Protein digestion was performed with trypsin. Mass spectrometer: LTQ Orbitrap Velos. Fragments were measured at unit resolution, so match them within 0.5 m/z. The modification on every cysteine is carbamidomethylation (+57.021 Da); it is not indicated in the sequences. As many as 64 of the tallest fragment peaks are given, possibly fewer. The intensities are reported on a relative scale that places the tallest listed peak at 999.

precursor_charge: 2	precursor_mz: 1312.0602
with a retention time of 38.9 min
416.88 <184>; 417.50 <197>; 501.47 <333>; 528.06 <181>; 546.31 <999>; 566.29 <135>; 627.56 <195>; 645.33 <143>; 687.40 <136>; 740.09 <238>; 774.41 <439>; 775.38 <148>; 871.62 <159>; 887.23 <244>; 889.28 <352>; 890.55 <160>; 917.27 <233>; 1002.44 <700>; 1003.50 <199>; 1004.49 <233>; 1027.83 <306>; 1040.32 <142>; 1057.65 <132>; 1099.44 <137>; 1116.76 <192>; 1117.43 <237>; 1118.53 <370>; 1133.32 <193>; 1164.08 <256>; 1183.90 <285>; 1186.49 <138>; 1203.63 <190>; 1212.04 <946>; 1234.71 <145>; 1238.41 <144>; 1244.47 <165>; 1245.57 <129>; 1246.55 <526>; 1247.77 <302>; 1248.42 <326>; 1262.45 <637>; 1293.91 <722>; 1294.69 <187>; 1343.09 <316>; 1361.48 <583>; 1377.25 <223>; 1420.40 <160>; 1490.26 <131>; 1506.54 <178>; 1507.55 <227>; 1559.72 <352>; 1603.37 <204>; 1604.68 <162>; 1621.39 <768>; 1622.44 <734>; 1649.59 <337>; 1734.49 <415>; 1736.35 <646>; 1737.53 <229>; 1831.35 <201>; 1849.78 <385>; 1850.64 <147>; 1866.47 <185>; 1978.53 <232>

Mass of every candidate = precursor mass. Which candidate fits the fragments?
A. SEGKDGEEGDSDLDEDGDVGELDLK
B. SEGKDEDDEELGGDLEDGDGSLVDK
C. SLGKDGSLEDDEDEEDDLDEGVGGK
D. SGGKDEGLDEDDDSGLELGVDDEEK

C

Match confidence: firm
Matched peaks: 501.47 (b5), 528.06 (y6-H2O), 546.31 (y6), 645.33 (b7), 774.41 (y8), 775.38 (y8 13C), 887.23 (b9), 889.28 (y9), 1002.44 (b10), 1003.50 (b10 13C), 1004.49 (y10), 1099.44 (b11-H2O), 1117.43 (b11), 1133.32 (y11), 1183.90 (y22²⁺), 1212.04 (y23²⁺), 1244.47 (y12-H2O), 1245.57 (y12-H2O 13C), 1246.55 (b12), 1262.45 (y12), 1361.48 (b13), 1377.25 (y13), 1506.54 (y14), 1621.39 (y15), 1622.44 (y15 13C), 1734.49 (b16), 1736.35 (y16), 1737.53 (y16 13C), 1849.78 (b17), 1850.64 (b17 13C), 1978.53 (y18)